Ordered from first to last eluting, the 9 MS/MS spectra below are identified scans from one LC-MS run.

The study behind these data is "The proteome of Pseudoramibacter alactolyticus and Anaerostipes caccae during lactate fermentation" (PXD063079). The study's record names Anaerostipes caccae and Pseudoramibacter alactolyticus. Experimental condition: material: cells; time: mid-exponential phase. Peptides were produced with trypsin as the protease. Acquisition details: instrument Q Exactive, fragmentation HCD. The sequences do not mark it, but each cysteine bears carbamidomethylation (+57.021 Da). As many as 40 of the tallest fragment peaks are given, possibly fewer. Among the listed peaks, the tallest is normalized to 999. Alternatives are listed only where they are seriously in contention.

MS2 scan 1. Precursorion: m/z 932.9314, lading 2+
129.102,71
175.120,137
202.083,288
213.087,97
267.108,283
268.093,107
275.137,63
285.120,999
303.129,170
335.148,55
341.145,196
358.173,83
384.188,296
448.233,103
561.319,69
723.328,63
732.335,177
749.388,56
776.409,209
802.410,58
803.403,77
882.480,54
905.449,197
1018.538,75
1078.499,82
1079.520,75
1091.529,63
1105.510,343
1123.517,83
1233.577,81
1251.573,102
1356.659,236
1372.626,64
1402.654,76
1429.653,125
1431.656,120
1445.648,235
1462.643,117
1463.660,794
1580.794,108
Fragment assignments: 175.120 is y1 +R, 335.148 is y2 +C, 448.233 is y3 +L, 561.319 is y4 +I, 776.409 is y6 +SQ, 905.449 is y7 +E, 1123.517 is y8 +W[+31.9898], 1251.573 is y9 +Q, 1463.660 is y11 +PD, 732.335 is y11²⁺, 202.083 is b2 +NS, 303.129 is b3 +T, 1105.510 is y8-H2O, 1233.577 is y9-H2O, 1445.648 is y11-H2O, 723.328 is y11-H2O²⁺, 285.120 is b3-H2O, 384.188 is b4-H2O, 275.137 is a3, 213.087 is PD internal, 341.145 is PDQ internal
What it could be:
1. NSTVPDQW[+31.9898]ESQILCR: 85%
Theoretical neutral mass: 1863.8421 Da
Mass error: +3.3 ppm

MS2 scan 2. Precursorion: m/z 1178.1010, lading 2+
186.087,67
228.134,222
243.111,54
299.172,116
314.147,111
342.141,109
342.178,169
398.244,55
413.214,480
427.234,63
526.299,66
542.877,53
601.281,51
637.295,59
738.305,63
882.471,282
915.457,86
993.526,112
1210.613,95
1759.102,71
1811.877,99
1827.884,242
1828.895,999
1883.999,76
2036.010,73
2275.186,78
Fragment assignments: 882.471 is y7, 1827.884 is y16, 228.134 is b2 +VQ, 342.178 is b3 +N, 413.214 is b4 +A, 526.299 is b5 +I, 299.172 is NAI internal, 314.147 is QNA internal, 637.295 is PTYQF internal, 1828.895 is y16 iso1
What it could be:
1. VQNAIPNSGFDTVQPTYQFVK via the M+2 peak: 90%
Theoretical neutral mass: 2352.1750 Da

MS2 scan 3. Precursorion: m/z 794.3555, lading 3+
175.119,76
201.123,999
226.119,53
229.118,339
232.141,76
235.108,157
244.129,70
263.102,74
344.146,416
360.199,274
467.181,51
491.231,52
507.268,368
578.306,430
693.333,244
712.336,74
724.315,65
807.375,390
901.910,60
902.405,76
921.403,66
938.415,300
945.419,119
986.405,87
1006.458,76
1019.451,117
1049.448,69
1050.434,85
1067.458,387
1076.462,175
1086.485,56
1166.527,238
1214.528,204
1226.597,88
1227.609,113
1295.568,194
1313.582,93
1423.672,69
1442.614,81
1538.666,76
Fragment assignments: 175.119 is y1 +R, 232.141 is y2 +G, 360.199 is y4 +GA, 507.268 is y5 +F, 578.306 is y6 +A, 693.333 is y7 +D, 807.375 is y8 +N, 938.415 is y9 +M, 1067.458 is y10 +E, 1166.527 is y11 +V, 1295.568 is y12 +E, 1423.672 is y13 +K, 712.336 is y13²⁺, 901.910 is y16²⁺ +TYD, 945.419 is y17²⁺ +S, 1076.462 is y19²⁺ +DF, 229.118 is b2 +DI, 344.146 is b3 +D, 1214.528 is b10, 1313.582 is b11 +V, 1049.448 is y10-H2O, 1050.434 is y10-NH3, 201.123 is a2, 235.108 is FS internal, 244.129 is DK internal, 263.102 is DF internal, 467.181 is STYD internal, 902.405 is y16²⁺ iso1
What it could be:
1. DIDFSTYDKEVEMNDAFGAGR via the M+1 peak: 99%
Theoretical neutral mass: 2379.0325 Da

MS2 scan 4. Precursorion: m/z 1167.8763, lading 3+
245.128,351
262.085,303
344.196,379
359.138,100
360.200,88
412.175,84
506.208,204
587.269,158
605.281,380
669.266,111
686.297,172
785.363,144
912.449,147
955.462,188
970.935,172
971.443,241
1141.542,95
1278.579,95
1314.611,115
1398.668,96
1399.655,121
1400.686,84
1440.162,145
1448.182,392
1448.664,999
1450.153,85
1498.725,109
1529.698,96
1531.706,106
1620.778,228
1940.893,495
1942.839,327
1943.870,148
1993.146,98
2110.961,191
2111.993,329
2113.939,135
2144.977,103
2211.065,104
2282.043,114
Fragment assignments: 360.200 is y4, 912.449 is y9, 1398.668 is y14, 1529.698 is y15 +M, 1940.893 is y19, 970.935 is y19²⁺, 2110.961 is y21 +GL, 1278.579 is y26²⁺, 1399.655 is y29²⁺ +GNA, 262.085 is b2 +TC, 359.138 is b3 +P, 506.208 is b4 +F, 605.281 is b5 +V, 1448.182 is b29²⁺, 587.269 is b5-H2O, 344.196 is PFV internal, 971.443 is y19²⁺ iso1
What it could be:
1. TCPFVPGNASGMAVGLPEGQMGNSEVGHLNMGAGR via the M+2 peak: 90%
Theoretical neutral mass: 3498.5901 Da

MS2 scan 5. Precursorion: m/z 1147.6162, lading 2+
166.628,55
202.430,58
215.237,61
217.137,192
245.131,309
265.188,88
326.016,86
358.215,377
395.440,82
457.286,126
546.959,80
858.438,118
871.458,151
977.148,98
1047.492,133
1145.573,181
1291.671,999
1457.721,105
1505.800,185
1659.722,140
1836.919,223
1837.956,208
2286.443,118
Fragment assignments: 1291.671 is y12, 1505.800 is y14 +TI, 245.131 is b2 +MI, 358.215 is b3 +L, 457.286 is b4 +V, 871.458 is b8-H2O, 217.137 is a2
What it could be:
1. MILVTTETIPGKDFEALGMVK via the M+1 peak: 90%
Theoretical neutral mass: 2292.2109 Da

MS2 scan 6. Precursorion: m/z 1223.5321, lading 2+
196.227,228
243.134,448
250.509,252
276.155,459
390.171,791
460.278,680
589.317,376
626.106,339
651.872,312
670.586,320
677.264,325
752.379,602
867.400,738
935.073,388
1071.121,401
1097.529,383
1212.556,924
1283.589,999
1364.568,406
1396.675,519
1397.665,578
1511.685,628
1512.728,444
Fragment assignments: 276.155 is y2 +EK, 460.278 is y4 +AL, 589.317 is y5 +E, 752.379 is y6 +Y, 867.400 is y7 +D, 1097.529 is y9 +MV, 1212.556 is y10 +D, 1283.589 is y11 +A, 1396.675 is y12 +L, 1511.685 is y13 +D, 243.134 is b2 +IE, 390.171 is b3 +M[+15.9949]
What it could be:
1. IEM[+15.9949]WDNEDLADMVDYEALEK via the M+1 peak: 95%
Theoretical neutral mass: 2444.0400 Da

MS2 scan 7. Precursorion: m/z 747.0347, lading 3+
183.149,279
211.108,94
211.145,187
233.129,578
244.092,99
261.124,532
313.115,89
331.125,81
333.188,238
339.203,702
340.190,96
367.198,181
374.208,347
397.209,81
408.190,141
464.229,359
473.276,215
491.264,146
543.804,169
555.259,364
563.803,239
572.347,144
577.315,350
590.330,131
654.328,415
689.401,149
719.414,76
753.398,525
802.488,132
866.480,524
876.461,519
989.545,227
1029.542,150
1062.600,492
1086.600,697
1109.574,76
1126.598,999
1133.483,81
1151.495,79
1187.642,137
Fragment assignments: 333.188 is y3 +GTR, 464.229 is y4 +M, 577.315 is y5 +I, 374.208 is y7²⁺ +GL, 876.461 is y8 +E, 989.545 is y9 +L, 1086.600 is y10 +P, 543.804 is y10²⁺, 1187.642 is y11 +T, 244.092 is b3 +GGE, 331.125 is b4 +S, 1151.495 is b12, 313.115 is b4-H2O, 1133.483 is b12-H2O, 340.190 is PLE internal, 397.209 is PLEG internal
What it could be:
1. GGESVDTSM[+15.9949]GLTPLEGLIMGTR via the M+2 peak: 90%
Theoretical neutral mass: 2236.0715 Da

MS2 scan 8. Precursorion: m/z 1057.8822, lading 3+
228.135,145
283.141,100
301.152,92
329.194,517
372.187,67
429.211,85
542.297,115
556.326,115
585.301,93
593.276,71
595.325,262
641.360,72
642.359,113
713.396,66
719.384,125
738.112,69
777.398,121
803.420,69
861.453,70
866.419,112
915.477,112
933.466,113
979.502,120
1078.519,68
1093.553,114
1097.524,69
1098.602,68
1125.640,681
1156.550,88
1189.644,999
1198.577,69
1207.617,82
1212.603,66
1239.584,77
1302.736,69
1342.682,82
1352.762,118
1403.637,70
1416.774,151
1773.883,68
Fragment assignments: 329.194 is y3 +PGR, 556.326 is y5 +NI, 719.384 is y6 +Y, 866.419 is y7 +M[+15.9949], 979.502 is y8 +I, 1189.644 is y10 +PI, 595.325 is y10²⁺, 1302.736 is y11 +I, 1416.774 is y12 +N, 301.152 is b3 +ATQ, 372.187 is b4 +A, 429.211 is b5 +G, 542.297 is b6 +L, 641.360 is b7 +V, 933.466 is b9 +EY, 1125.640 is y10-CH4SO, 283.141 is b3-H2O, 1078.519 is b10-H2O, 228.135 is NI internal, 642.359 is b7 iso1
What it could be:
1. ATQAGLVEYYTSIGNSVNIPIIM[+15.9949]YNIPGR via the M+1 peak: 95%
Theoretical neutral mass: 3169.6118 Da

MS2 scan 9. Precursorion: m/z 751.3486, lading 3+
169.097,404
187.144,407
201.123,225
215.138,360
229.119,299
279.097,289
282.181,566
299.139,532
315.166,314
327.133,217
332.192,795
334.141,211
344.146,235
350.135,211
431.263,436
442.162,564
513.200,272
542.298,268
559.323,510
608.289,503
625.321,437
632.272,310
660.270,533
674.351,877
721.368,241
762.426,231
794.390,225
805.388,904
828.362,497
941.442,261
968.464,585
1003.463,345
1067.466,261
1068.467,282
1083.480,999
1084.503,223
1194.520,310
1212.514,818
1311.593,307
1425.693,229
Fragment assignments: 332.192 is y3 +NAK, 431.263 is y4 +V, 559.323 is y5 +Q, 674.351 is y6 +N[+0.9840], 805.388 is y7 +M, 968.464 is y8 +Y, 1083.480 is y9 +D, 1212.514 is y10 +E, 1311.593 is y11 +V, 327.133 is b2 +YY, 442.162 is b3 +D, 513.200 is b4 +A, 660.270 is b5 +F, 828.362 is b7 +PA, 941.442 is b8 +I, 201.123 is y2-NH3, 315.166 is y3-NH3, 542.298 is y5-NH3, 1194.520 is y10-H2O, 299.139 is a2, 632.272 is a5, 169.097 is PA internal, 229.119 is VE internal, 279.097 is YD internal, 282.181 is PAI internal, 334.141 is DAF internal, 344.146 is VED internal, 350.135 is YDA internal, 625.321 is PAIVED internal
What it could be:
1. YYDAFPAIVEDYMN[+0.9840]QVNAK: 95%
Theoretical neutral mass: 2251.0143 Da
Mass error: +4.3 ppm